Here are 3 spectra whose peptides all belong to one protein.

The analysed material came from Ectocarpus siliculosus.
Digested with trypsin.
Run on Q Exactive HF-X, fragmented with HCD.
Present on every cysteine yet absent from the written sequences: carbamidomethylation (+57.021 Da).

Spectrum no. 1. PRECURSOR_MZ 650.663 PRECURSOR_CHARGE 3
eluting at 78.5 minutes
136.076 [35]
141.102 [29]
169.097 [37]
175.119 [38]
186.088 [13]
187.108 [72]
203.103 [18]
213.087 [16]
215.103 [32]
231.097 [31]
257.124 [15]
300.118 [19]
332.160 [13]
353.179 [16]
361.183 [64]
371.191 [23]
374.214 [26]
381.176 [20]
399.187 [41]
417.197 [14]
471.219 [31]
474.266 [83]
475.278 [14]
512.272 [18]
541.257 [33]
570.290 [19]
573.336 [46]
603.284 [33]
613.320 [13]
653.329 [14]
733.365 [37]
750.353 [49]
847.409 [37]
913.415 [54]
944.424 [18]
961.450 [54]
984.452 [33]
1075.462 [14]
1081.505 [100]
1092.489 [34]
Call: DVANAVVTVPAYFNDAQR - 99%
Explained peaks:
1081.505 → y9
187.108 → a2
913.415 → y7
750.353 → y6
175.119 → y1
169.097 → int. PA
136.076 → immonium Y
541.257 → y9++
984.452 → y8
603.284 → y5
215.103 → b2
471.219 → b5
141.102 → int. PA-CO
374.214 → y3
570.290 → b6
257.124 → int. ANA
332.160 → int. PAY
186.088 → int. AN
Likely co-fragmented peptide: ETSVITEVMNNCVLGER (3+), giving b2 231.097, y3 361.183, b4 417.197, y4 474.266, y5 573.336, y6 733.365, y7 847.409, y8 961.450, y9 1092.489

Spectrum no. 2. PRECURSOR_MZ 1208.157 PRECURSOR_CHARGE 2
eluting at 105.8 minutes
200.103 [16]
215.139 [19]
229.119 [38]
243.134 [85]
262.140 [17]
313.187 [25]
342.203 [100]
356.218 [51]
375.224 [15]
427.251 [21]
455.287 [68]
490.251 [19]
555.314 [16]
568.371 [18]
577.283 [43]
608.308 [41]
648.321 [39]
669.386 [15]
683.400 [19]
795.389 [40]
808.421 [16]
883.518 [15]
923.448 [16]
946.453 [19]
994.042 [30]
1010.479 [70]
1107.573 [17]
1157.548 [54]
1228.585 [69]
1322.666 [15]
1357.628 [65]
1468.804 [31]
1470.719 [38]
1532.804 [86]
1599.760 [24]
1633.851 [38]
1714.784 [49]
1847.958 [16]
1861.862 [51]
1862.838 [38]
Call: DLLLLDVTPLSQGIETVGGVM[Oxidation]TK - 99%
Explained peaks:
342.203 → b3
1532.804 → y15
455.287 → b4
608.308 → y6
1633.851 → y16
229.119 → b2
1468.804 → y15-CH4SO
313.187 → int. VGGV
683.400 → b6
568.371 → b5
1107.573 → y11
1847.958 → y18
808.421 → y8
883.518 → b8
1322.666 → y13
Likely co-fragmented peptide: LELAQFDELEAFSQFASDLDK (2+), giving b2 243.134, y2 262.140, b3 356.218, y3 375.224, y4 490.251, b5 555.314, y5 577.283, y6 648.321, y7 795.389, y8 923.448, b8 946.453, y9 1010.479, y10 1157.548, y11 1228.585, y12 1357.628, y13 1470.719, y14 1599.760, y15 1714.784, y16 1861.862

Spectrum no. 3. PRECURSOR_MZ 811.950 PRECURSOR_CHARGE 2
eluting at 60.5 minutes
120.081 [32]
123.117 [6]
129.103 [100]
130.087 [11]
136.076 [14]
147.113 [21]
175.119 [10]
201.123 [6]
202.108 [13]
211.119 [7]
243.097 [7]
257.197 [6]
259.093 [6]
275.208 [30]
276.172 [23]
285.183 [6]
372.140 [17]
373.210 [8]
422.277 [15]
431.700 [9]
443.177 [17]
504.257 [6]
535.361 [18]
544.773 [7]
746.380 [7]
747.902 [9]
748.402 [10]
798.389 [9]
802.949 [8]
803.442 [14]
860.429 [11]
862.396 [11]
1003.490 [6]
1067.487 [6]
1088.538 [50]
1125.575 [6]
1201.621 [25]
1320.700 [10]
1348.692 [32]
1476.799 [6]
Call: ARFEELNIDLFKK - 99%
Explained peaks:
129.103 → y1-H2O
1088.538 → b9
1348.692 → b11
120.081 → immonium F
275.208 → y2
1201.621 → b10
276.172 → int. FK
147.113 → y1
535.361 → y4
422.277 → y3
803.442 → precursor-NH3++
860.429 → b7
130.087 → y1-NH3
1320.700 → a11
802.949 → precursor-H2O++
211.119 → b2-NH3
544.773 → b9++
746.380 → b6
504.257 → b4
1476.799 → b12
259.093 → int. EE
257.197 → y2-H2O

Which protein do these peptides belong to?
Molecular chaperones GRP78/BiP/KAR2, HSP70 superfamily (HSP, D7FQC8).

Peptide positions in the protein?
DVANAVVTVPAYFNDAQR (165-182), ARFEELNIDLFKK (325-337), DLLLLDVTPLSQGIETVGGVMTK (415-437).

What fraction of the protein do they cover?
Coverage: 54 of 657 residues, 8%.